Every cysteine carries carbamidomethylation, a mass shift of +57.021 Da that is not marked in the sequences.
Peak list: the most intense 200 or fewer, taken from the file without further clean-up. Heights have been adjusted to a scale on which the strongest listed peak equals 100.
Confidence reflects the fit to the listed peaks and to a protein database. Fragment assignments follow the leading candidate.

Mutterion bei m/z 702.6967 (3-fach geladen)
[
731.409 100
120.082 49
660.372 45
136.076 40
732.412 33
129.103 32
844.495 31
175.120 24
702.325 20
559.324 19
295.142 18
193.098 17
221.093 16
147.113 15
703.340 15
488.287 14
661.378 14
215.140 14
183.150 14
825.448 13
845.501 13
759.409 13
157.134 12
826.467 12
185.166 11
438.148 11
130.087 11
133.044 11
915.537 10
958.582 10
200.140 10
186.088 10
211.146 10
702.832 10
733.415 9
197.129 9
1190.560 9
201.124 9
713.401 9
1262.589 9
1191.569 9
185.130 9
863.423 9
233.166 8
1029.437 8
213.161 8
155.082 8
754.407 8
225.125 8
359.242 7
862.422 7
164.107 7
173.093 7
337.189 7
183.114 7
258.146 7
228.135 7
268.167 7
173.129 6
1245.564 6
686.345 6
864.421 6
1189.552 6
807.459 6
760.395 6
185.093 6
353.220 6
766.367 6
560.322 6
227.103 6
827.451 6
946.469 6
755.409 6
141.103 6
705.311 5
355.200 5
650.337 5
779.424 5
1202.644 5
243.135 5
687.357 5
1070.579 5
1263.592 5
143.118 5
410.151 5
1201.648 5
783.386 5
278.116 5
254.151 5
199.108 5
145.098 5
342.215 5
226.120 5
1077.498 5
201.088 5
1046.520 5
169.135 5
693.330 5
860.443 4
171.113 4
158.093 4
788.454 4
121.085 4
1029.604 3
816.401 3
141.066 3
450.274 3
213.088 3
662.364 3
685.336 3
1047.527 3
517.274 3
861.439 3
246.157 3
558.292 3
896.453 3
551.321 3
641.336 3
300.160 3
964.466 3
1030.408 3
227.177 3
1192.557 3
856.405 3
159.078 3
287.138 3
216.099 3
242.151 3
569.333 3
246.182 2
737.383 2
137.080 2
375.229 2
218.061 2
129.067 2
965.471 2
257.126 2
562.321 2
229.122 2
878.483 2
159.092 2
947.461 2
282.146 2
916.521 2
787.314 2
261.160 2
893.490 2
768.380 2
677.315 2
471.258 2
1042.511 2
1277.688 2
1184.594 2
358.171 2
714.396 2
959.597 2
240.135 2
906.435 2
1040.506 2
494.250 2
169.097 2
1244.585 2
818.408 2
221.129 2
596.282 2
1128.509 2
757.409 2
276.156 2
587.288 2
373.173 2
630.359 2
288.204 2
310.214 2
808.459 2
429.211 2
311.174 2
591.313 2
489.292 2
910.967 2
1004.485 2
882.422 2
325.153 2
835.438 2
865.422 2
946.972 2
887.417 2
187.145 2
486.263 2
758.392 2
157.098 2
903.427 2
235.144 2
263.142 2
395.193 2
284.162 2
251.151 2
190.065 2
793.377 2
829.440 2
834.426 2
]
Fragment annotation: y1 175.12 | y2 246.16 | y3 359.24 | y4 488.29 | y5 559.32 | y6 660.37 | y7 731.41 | y8 844.50 | y9 915.54 | y12 1201.65 | b2 221.09 | b3 278.12 | b4 438.15 | b7 705.31 | b11 1077.50 | b13 1262.59 | y1-NH3 158.09 | y3-NH3 342.22 | y4-NH3 471.26 | y7-H2O 713.40 | b9-H2O 887.42 | b13-H2O 1244.59 | b13-NH3 1245.56 | a2 193.10 | a4 410.15 | a7 677.32 | int. GL-CO 143.12 | int. TA-CO 145.10 | int. PG 155.08 | int. AI-CO 157.13 | int. GL 171.11 | int. TA 173.09 | int. LS-CO 173.13 | int. LS-H2O 183.11 | int. AI 185.13 | int. AN 186.09 | int. IT-CO 187.15 | int. GC-CO 190.07 | int. IT-H2O 197.13 | int. AE 201.09 | int. LS 201.12 | int. IT 215.14 | int. GC 218.06 | int. EI-H2O 225.13 | int. GLS-H2O 240.14 | int. EI 243.14 | int. ANA 257.13 | int. GLS 258.15 | int. PGL 268.17 | int. TAN 287.14 | int. PGLS 355.20 | int. ATAE 373.17 | int. PGLSIT 569.33 | imm. C(cam) 133.04 | imm. Y 136.08 | imm. Y isotope 137.08 | y4 isotope 489.29 | y5 isotope 560.32 | y6 isotope 661.38 | y7 isotope 732.41 | y7 2nd isotope 733.42 | y8 isotope 845.50 | y12 isotope 1202.64 | b13 isotope 1263.59
ID: GYGCPGLSITANAIATAEIAR (confidence 99%)
PTMs: only the fixed ones | Formula: C90H148N26O30S | Monoisotopic mass: 2105.0575 Da | Bond coverage: 15 of 20 | Stretches of unproven order: G1-Y2, P5-L7, S8-I9, T10-A11

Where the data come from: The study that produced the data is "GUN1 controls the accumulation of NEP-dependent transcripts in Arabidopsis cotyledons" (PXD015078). Source species: Arabidopsis thaliana. Sample conditions: strain: Col-0; genotype: wild type; material: seedlings (cotyledons); treatment: none (no lincomycin); time: 6 days after sowing; extract: soluble protein fraction. Proteolysis: trypsin. Tandem mass spectra were obtained on Q Exactive.